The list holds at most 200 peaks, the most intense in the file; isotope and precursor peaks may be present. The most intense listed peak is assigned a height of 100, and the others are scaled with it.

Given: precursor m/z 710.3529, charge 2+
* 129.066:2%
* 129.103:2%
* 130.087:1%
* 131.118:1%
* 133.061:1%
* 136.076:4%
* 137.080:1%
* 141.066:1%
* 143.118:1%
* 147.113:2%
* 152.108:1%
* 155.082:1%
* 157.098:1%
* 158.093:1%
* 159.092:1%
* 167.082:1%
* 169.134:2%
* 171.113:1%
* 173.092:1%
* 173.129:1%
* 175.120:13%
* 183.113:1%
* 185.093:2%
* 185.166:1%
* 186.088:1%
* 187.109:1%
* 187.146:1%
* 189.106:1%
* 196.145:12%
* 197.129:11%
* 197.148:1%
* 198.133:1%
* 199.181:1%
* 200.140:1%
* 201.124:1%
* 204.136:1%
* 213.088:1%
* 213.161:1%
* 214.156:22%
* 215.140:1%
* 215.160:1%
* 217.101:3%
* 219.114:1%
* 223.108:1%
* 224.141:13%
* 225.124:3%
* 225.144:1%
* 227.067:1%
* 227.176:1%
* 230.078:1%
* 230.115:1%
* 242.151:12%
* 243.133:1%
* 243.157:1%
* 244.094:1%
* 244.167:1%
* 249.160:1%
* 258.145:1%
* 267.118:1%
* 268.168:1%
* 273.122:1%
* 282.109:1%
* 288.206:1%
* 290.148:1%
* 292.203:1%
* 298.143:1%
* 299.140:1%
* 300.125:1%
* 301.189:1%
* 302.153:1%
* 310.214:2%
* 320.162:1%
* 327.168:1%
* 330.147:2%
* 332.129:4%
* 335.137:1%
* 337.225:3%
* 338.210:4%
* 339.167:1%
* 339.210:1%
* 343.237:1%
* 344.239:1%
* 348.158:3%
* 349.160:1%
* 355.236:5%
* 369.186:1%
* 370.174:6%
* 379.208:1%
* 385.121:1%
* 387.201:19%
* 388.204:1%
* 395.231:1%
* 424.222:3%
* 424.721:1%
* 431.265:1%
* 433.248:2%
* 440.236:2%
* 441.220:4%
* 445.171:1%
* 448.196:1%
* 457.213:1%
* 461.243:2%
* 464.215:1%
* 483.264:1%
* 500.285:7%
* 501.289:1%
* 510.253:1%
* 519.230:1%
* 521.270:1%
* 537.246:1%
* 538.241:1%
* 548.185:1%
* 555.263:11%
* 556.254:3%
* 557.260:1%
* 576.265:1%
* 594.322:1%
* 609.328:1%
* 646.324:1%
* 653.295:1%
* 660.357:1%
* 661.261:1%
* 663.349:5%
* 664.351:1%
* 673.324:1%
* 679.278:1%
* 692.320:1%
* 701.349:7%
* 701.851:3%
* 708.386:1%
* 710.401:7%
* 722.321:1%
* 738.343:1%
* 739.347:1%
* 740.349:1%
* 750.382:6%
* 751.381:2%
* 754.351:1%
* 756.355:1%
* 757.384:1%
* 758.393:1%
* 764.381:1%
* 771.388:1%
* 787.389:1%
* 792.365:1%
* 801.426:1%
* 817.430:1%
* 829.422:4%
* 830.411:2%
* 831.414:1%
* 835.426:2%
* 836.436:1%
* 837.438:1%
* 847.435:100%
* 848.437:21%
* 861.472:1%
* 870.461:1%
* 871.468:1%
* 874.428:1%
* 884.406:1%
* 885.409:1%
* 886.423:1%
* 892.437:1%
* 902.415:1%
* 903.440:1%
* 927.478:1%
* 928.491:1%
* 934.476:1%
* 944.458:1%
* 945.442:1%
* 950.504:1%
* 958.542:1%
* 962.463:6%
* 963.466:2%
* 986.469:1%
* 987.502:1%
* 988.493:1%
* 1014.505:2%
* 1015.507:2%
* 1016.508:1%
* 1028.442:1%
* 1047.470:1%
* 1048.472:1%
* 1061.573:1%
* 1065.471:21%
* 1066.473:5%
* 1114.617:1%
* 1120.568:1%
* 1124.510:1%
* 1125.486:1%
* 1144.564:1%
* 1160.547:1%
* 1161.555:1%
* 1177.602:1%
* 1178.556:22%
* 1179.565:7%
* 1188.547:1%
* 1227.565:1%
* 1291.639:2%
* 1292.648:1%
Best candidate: QLICDPSYIPDR 99%
Modified residues: none; Share of listed intensity explained: 76%; Backbone bonds with an ion: 11 of 11; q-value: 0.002; Order not shown by the fragments: none
Ion assignments: Imm-Y 136.08; Imm-Y+i 137.08; internal PS-CO 157.10; y1-NH3 158.09; internal PS-H2O 167.08; y1 175.12; internal PS 185.09; internal IC-CO 189.11; internal LI-CO 199.18; internal DP 213.09; a2 214.16; a2+i 215.16; internal IC 217.10; b2-H2O 224.14; b2-NH3 225.12; b2-H2O+i 225.14; internal LI 227.18; b2 242.15; b2+i 243.16; y2-NH3 273.12; y2 290.15; internal PSY-H2O 330.15; internal ICD 332.13; b3-H2O 337.23; b3-NH3 338.21; b3-NH3+i 339.21; internal PSY 348.16; internal PSY+i 349.16; b3 355.24; y3-H2O 369.19; y3-NH3 370.17; y3 387.20; y3+i 388.20; y7^2 424.22; y7^2+i 424.72; b4-H2O 440.24; b4-NH3 441.22; internal PSYI 461.24; y4 500.29; y4+i 501.29; b5-H2O 555.26; y11^2 646.32; b6-NH3 653.30; y5 663.35; y5+i 664.35; internal PSYIPD 673.32; precursor-H2O^2 701.35; precursor-H2O^2+i 701.85; y6 750.38; y6+i 751.38; y7-H2O 829.42; y7-NH3 830.41; y7-NH3+i 831.41; y7 847.44; y7+i 848.44; b8-H2O 902.42; y8-H2O 944.46; y8-NH3 945.44; y8 962.46; y8+i 963.47; y9-H2O 1047.47; y9-H2O+i 1048.47; y9 1065.47; y9+i 1066.47; y10-H2O 1160.55; y10-H2O+i 1161.56; y10 1178.56; y10+i 1179.57; y11 1291.64; y11+i 1292.65

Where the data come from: The sample was taken from Zalophus californianus. Recorded for this sample: material: cerebrospinal fluid; setting: stranded animals in rehabilitation, collected post-mortem. Digest: trypsin. Instrument of acquisition: Orbitrap Fusion Lumos.